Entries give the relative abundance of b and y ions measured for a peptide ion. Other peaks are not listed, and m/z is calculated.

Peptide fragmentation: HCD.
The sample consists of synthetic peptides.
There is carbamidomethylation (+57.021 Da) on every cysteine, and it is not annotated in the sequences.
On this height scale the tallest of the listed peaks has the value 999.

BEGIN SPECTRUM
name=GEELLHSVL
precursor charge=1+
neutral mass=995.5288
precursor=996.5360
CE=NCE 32
187.071:261 = b2
316.114:665 = b3
318.202:31 = y3
429.198:626 = b4
455.261:999 = y4
542.282:285 = b5
568.345:135 = y5
679.341:960 = b6
681.429:54 = y6
766.373:887 = b7
810.472:68 = y7
865.441:332 = b8
END SPECTRUM

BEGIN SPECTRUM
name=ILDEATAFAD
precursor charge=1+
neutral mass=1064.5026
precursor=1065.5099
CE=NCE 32
205.082:192 = y2
227.175:526 = b2
342.202:999 = b3
352.150:269 = y3
471.245:381 = b4
542.282:351 = b5
643.330:257 = b6
714.367:237 = b7
861.435:62 = b8
END SPECTRUM

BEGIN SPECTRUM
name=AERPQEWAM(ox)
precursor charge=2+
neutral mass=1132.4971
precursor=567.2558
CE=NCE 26
166.053:799 = y1
201.087:30 = b2
237.090:524 = y2
356.175:10 = b6(2+)
357.188:195 = b3
423.170:160 = y3
449.214:94 = b7(2+)
484.733:170 = b8(2+)
552.212:28 = y4
582.299:111 = b5
711.342:373 = b6
777.324:137 = y6
897.421:647 = b7
933.425:51 = y7
968.458:999 = b8
END SPECTRUM

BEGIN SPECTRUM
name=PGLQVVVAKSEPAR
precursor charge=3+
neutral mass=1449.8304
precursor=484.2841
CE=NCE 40
155.081:583 = b2
172.108:54 = y3(2+)
175.119:546 = y1
246.156:34 = y2
268.166:247 = b3
343.209:723 = y3
344.193:104 = y6(2+)
379.711:53 = y7(2+)
396.224:633 = b4
429.246:62 = y8(2+)
472.251:158 = y4
478.780:66 = y9(2+)
495.293:626 = b5
528.314:74 = y10(2+)
559.283:999 = y5
592.343:42 = y11(2+)
594.361:233 = b6
677.396:48 = y13(2+)
687.378:400 = y6
758.416:611 = y7
857.484:492 = y8
956.552:308 = y9
1055.621:118 = y10
END SPECTRUM